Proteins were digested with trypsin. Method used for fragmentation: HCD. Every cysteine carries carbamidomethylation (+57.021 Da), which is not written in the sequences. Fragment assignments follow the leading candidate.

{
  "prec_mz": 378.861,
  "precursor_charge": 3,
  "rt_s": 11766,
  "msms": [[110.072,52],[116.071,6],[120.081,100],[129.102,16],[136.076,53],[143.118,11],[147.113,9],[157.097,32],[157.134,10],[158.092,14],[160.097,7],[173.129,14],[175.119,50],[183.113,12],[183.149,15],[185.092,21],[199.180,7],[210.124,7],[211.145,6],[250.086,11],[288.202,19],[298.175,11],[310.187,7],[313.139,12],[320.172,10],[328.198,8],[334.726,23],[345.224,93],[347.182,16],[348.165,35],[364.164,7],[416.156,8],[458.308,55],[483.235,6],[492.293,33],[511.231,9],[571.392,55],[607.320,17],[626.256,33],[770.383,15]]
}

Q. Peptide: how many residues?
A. Residues: 9.

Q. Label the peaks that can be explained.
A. 175.119: y1 +R, 288.202: y2 +L, 345.224: y3 +G, 492.293: y4 +F, 607.320: y5 +D, 770.383: y6 +Y, 158.092: y1-NH3, 328.198: y3-NH3, 210.124: b2-H2O, 347.182: b3-H2O, 348.165: b3-NH3, 511.231: b4-NH3, 626.256: b5-NH3, 313.139: b5-H2O^2, 416.156: internal HYD, 110.072: Imm-H, 120.081: Imm-F, 136.076: Imm-Y

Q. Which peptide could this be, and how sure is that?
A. QVHYDFGLR (99%)